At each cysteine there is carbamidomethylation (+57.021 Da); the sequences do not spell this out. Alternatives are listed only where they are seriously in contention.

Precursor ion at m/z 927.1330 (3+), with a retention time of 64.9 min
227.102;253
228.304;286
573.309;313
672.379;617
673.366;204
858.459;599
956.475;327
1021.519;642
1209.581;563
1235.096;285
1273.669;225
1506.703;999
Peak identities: 227.102 is PE internal, 573.309 is y5+, 672.379 is y6+, 858.459 is y7+, 1021.519 is y8+, 1209.581 is y10+, 1273.669 is b13+, 1506.703 is y13+
First choice: VKSGPDGAVTFTLPEAGMYWVNANVR
Certainty: toss-up, 60%

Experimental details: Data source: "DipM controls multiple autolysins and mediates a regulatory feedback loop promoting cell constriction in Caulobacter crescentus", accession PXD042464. The sample was sourced from Caulobacter vibrioides. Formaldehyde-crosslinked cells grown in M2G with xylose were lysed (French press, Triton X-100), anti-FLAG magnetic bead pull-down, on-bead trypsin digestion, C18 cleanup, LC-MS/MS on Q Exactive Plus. Recorded for this sample: strain: NA1000 derivative; material: cells; extract: anti-FLAG co-immunoprecipitation after formaldehyde crosslinking. Proteolytic enzyme: trypsin. Instrument: Q Exactive Plus; fragmentation: HCD.